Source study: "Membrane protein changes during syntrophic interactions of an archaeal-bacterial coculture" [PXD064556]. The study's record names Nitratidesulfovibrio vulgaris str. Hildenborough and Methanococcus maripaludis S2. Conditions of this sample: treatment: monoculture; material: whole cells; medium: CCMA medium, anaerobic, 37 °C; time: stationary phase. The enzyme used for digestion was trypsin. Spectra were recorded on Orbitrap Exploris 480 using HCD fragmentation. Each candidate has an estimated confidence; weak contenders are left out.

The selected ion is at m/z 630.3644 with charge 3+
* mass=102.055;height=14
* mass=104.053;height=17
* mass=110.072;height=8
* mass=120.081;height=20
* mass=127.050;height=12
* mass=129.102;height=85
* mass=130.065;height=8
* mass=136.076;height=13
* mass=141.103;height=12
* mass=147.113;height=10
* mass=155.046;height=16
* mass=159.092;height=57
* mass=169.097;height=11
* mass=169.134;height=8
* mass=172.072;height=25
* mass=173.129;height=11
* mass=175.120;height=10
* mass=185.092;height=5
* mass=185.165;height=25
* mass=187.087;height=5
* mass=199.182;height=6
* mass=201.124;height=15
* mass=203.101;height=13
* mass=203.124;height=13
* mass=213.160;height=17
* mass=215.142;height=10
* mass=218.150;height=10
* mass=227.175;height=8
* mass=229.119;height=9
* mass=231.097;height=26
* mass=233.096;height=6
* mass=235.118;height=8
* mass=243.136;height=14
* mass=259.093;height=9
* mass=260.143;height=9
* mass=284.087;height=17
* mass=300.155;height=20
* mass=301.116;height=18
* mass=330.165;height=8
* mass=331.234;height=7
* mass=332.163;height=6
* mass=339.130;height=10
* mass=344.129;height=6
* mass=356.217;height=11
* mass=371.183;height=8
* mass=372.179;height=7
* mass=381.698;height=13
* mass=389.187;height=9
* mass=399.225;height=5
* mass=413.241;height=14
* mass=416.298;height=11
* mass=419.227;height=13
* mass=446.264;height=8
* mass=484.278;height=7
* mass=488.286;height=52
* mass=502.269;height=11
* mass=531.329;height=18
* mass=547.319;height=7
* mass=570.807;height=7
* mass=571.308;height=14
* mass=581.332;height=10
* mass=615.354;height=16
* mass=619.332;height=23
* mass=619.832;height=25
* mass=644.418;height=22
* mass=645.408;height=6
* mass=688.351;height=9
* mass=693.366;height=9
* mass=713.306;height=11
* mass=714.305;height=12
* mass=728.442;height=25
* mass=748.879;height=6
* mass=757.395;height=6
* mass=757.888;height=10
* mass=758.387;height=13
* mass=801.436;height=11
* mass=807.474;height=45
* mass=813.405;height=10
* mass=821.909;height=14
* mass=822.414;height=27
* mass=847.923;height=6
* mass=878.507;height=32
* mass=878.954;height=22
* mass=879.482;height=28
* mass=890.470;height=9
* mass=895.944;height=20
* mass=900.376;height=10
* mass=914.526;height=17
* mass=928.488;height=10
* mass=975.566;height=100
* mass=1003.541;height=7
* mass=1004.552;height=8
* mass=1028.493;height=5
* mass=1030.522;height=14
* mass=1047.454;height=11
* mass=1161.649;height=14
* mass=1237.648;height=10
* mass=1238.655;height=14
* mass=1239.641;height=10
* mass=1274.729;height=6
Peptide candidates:
1. MKEIILWPAYIDLKR | 0.99
Mods: none; Monoisotopic mass: 1888.0645 Da; Share of listed intensity explained: 35%; Backbone bonds with an ion: 12 of 14; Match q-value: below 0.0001; Organism: Methanococcus maripaludis; Precursor neutral mass: 1888.071 Da; Order not fixed by the main ion series: M1-K2, L13-K14
Peak identities:
- 175.12: y1 +R
- 416.30: y3 +LK
- 531.33: y4 +D
- 644.42: y5 +I
- 807.47: y6 +Y
- 878.51: y7 +A
- 975.57: y8 +P
- 488.29: y8^2+
- 1161.65: y9 +W
- 581.33: y9^2+
- 1274.73: y10 +L
- 260.14: b2 +MK
- 389.19: b3 +E
- 502.27: b4 +I
- 615.35: b5 +I
- 728.44: b6 +L
- 914.53: b7 +W
- 332.16: internal PAY
- 356.22: internal EII
- 102.06: immonium E
- 104.05: immonium M
- 136.08: immonium Y
- 159.09: immonium W
Likely co-fragmented peptide: GNEMTEVIEEFPHLDDIKTGNK [z=4] - y1 147.11, b2 172.07, b3 301.12, y4 419.23, y5 547.32, y9 1003.54